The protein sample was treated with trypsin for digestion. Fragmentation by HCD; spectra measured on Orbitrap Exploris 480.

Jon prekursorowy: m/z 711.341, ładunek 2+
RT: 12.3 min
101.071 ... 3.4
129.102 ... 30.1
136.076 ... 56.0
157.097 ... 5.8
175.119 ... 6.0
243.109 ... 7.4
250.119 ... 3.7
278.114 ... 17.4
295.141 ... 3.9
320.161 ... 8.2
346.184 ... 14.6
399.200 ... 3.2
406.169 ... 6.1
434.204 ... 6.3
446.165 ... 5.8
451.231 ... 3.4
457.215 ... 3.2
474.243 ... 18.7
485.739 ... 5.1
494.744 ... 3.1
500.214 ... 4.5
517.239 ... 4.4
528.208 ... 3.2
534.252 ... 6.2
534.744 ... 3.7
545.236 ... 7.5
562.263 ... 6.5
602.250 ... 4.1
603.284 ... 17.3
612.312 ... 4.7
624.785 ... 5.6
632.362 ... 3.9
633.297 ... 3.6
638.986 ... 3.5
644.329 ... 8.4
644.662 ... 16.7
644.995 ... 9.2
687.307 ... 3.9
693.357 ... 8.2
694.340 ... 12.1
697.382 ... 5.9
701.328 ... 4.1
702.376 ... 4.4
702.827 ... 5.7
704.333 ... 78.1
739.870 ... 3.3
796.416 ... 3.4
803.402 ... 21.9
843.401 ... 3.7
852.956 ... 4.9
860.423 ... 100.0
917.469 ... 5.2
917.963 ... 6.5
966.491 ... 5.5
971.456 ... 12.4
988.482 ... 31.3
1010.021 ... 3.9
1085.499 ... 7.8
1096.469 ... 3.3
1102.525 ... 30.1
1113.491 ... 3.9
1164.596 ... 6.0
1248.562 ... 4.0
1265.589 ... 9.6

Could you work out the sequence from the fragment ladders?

The precursor appears at m/z 711.341 with charge 2+; its neutral mass is 1420.667 Da.

y series, read from the C-terminus, starting from water plus a proton (19.018):
y1 175.119: +156.101 = R
y3 346.184: +171.065 = a gap that may be G + N (this step gives no order)
y4 474.243: +128.059 = Q
y5 603.284: +129.041 = E
y6 704.333: +101.049 = T
y7 803.402: +99.069 = V
y8 860.423: +57.021 = G
y9 988.482: +128.059 = Q
y10 1102.525: +114.043 = N
y11 1265.589: +163.064 = Y
From the final y ion to the whole peptide (MH+): 156.09 = a gap that may be R, or G + V (this step gives no order)

b ions read from the N-terminal end; the starting point is a proton (1.007):
b 157.097: +156.090 = a gap that may be R, or G + V (this step gives no order)
b 320.161: +163.064 = Y
b 434.204: +114.043 = N
b 562.263: +128.059 = Q

These steps get as far as <gap 156.090>YNQGVTEQ<gap 171.065>R, leaving the gaps open.

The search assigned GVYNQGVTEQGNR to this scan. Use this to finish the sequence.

156.090 = GV (calculated 156.090)
171.065 = GN (calculated 171.064)
Total: 1420.670 Da calculated, 1420.667 Da from the precursor.

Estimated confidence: 0.99
Annotated peaks: imm(Q) 101.071 | a2 129.102 | imm(Y) 136.076 | b2 157.097 | y1 175.119 | NQ internal 243.109 | YN-CO internal 250.119 | YN internal 278.114 | b3 320.161 | y3 346.184 | NQGV internal 399.200 | YNQ internal 406.169 | b4 434.204 | y4-NH3 457.215 | y4 474.243 | y9-H2O++ 485.739 | y9++ 494.744 | b5-NH3 545.236 | b5 562.263 | y5 603.284 | y11-NH3++ 624.785 | y11++ 633.297 | y6-NH3 687.307 | b7-NH3 701.328 | prec-NH3++ 702.827 | y6 704.333 | y7 803.402 | y8-NH3 843.401 | y8 860.423 | y9-NH3 971.456 | y9 988.482 | y10-NH3 1085.499 | y10 1102.525 | y11-NH3 1248.562 | y11 1265.589